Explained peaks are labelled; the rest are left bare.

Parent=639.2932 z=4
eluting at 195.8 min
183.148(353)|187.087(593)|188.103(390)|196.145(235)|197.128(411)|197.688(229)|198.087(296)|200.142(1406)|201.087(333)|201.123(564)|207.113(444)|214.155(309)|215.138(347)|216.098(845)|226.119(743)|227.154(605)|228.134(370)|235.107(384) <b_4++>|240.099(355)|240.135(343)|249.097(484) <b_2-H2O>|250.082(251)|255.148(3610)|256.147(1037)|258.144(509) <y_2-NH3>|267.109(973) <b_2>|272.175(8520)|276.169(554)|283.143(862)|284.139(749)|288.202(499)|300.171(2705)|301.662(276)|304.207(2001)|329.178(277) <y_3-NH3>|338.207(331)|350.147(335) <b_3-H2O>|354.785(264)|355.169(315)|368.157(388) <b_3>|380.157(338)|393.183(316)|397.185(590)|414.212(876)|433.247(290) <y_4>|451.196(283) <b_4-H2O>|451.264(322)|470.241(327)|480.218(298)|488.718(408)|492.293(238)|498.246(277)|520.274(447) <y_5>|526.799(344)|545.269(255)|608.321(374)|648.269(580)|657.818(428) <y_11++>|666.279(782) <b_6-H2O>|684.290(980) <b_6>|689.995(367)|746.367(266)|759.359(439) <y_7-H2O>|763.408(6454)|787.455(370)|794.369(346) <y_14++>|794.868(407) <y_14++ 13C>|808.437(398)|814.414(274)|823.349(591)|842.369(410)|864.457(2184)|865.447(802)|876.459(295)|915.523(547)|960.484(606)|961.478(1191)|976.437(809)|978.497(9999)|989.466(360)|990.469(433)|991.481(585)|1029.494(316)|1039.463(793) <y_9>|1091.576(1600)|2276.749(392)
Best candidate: EHTTQSPWASDFKDFQESSAQK [0.90]
PTMs: none; Cleavages seen: 9 of 21; Species: Callithrix jacchus; Residues whose order the peaks leave open: E1-H2, Q5-S6, P7-W8, A9-D11, F12-K13, D14-E17, S19-K22
Looks chimeric with: WLNTPNTYLR [z=2] - y_2 at 288.202, b_2 at 300.171, b_3 at 414.212, y_3 at 451.264, y_6 at 763.408, y_7 at 864.457, y_8 at 978.497, b_8 at 990.469

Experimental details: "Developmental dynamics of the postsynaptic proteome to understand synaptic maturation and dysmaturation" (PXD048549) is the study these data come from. Species listed for the study: Callithrix jacchus and Mus musculus. Experimental condition: health: normal; time: adult; extract: postsynaptic density fraction. Cleaved with trypsin. Run on Q Exactive HF-X, fragmented with HCD.